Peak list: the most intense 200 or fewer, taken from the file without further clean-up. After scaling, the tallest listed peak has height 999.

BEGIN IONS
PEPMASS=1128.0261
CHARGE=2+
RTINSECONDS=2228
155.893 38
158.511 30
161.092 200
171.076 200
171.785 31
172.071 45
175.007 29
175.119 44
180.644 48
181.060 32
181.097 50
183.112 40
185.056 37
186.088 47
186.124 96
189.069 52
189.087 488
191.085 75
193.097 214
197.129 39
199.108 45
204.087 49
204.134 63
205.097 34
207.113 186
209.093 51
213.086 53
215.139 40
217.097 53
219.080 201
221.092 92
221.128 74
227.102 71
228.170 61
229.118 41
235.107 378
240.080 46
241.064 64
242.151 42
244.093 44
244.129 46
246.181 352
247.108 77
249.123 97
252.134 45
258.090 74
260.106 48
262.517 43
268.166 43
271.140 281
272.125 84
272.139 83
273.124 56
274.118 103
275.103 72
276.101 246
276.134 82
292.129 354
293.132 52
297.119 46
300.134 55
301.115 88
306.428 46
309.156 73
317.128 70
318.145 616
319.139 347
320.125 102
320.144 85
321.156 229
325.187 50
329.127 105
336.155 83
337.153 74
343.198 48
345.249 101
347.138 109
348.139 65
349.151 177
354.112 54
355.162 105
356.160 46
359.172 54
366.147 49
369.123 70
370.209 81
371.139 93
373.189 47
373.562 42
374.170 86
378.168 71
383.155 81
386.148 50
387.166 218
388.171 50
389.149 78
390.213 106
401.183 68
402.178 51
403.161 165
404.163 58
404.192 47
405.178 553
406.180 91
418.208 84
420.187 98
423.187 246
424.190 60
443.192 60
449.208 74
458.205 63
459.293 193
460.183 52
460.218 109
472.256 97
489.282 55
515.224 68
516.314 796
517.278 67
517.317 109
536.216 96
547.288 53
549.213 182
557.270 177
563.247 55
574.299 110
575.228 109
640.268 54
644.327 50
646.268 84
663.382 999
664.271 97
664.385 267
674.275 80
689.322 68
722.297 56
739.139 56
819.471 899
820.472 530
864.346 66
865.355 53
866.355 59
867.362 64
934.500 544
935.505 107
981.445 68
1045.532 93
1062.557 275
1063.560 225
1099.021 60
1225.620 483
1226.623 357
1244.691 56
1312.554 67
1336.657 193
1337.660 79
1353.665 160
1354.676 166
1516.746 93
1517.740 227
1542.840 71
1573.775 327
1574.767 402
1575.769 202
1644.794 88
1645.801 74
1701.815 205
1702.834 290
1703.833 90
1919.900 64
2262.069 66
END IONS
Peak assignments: 161.092 is a2; 171.076 is b2-H2O; 172.071 is int(GN); 186.088 is int(GAG); 189.069 is int(MG); 189.087 is b2; 191.085 is int(SM-CO); 193.097 is int(GY-CO); 205.097 is int(FG); 207.113 is int(FS-CO); 217.097 is int(FS-H2O); 219.080 is int(SM); 221.092 is int(GY); 221.128 is int(TF-CO); 228.170 is y2-H2O; 235.107 is int(FS); 244.093 is int(QD); 246.181 is y2; 249.123 is int(TF); 258.090 is int(SMG-H2O); 260.106 is int(MGA); 271.140 is int(GNV); 272.125 is int(DGV); 276.101 is int(SMG); 292.129 is int(YQ); 293.132 is int(YQ) 13C; 301.115 is int(QDG); 317.128 is int(MGAG); 318.145 is b3-H2O; 319.139 is int(FGN); 320.144 is int(FGN) 13C; 336.155 is b3; 345.249 is y3; 347.138 is int(SMGA); 348.139 is int(FSM-H2O); 349.151 is int(GYQ); 366.147 is int(FSM); 370.209 is int(GNVV); 405.178 is b4-H2O; 406.180 is b4-H2O 13C; 418.208 is int(VFGN); 420.187 is int(QYQ); 423.187 is b4; 424.190 is b4 13C; 459.293 is y4; 516.314 is y5; 517.317 is y5 13C; 536.216 is b5-H2O; 663.382 is y6; 664.271 is b7-H2O; 664.385 is y6 13C; 819.471 is y8; 820.472 is y8 13C; 934.500 is y9; 935.505 is y9 13C; 1045.532 is y10-NH3; 1062.557 is y10; 1063.560 is y10 13C; 1225.620 is y11; 1226.623 is y11 13C; 1336.657 is y12-NH3; 1337.660 is y12-NH3 13C; 1516.746 is y13; 1573.775 is y14; 1574.767 is y14 13C; 1575.769 is y14 13C2; 1644.794 is y15; 1645.801 is y15 13C; 1701.815 is y16; 1919.900 is y18
Call: STFSMGAGYQYQDGVFGNVVK
Match confidence: 99%
Molecular formula: C101H147N25O32S | Theoretical neutral mass: 2254.0365 Da | Mass error: +0.5 ppm | Residues the ladder does not order: S1-T2, Y9-Q10, G14-V15, V20-K21

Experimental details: Peptides were produced with trypsin as the protease. Recorded with HCD fragmentation (instrument: Q Exactive).